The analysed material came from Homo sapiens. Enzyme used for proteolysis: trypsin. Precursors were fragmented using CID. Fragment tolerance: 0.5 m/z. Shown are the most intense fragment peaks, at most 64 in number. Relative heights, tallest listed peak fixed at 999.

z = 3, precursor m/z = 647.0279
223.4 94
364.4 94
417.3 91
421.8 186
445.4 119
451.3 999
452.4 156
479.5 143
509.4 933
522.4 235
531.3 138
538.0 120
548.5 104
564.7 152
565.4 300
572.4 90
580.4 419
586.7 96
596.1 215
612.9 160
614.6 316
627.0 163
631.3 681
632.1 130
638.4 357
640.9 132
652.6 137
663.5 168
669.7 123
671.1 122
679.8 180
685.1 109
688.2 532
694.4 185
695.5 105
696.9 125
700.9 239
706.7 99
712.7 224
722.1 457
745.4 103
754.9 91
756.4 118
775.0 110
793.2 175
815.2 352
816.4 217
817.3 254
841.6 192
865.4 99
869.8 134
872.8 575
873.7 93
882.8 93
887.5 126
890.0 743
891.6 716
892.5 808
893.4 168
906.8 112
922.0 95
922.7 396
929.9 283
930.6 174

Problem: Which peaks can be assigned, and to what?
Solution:
y9++ 509.4
b5 922.7
b3 694.4
y12++ 679.8
y3 445.4
b3 13C 695.5
y3++ 223.4
y7++ 417.3

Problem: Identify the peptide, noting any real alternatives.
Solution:
1. [+304.2071]-LYLIDLAGSEDNRR | 0.98

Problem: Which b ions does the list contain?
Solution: b3 and b5.

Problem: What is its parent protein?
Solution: Kinesin-like protein KIF22 (KIF22, Q14807), residues 270 to 283.

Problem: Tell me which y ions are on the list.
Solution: y3, y7, y9 and y12.

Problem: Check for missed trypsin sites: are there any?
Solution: 1, on the C-terminal side of R13.